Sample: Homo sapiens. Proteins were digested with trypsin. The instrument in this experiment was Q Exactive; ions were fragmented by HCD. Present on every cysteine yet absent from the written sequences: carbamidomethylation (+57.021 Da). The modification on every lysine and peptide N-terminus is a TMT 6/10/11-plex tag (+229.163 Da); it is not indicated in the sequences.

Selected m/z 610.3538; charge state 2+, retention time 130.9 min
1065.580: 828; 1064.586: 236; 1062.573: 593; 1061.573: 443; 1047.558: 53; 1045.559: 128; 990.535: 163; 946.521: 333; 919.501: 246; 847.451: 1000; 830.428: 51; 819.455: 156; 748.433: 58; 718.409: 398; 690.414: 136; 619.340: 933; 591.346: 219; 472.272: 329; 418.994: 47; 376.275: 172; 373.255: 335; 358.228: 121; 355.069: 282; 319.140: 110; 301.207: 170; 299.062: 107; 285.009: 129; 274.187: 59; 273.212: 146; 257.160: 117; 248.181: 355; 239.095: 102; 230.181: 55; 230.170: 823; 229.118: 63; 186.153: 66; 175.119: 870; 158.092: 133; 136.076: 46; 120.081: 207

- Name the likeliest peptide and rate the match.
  {"AGNFVEVVR": "99%"}

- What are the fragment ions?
  175.119 [y1 +R], 274.187 [y2 +V], 373.255 [y3 +V], 748.433 [y6 +FVE], 919.501 [y8 +GN], 301.207 [b1 +A], 358.228 [b2 +G], 472.272 [b3 +N], 619.340 [b4 +F], 718.409 [b5 +V], 847.451 [b6 +E], 946.521 [b7 +V], 158.092 [y1-NH3], 257.160 [y2-NH3], 830.428 [b6-NH3], 273.212 [a1], 591.346 [a4], 690.414 [a5], 819.455 [a6], 229.118 [VE internal], 319.140 [GNF internal], 120.081 [imm(F)], 230.170 [intact tag]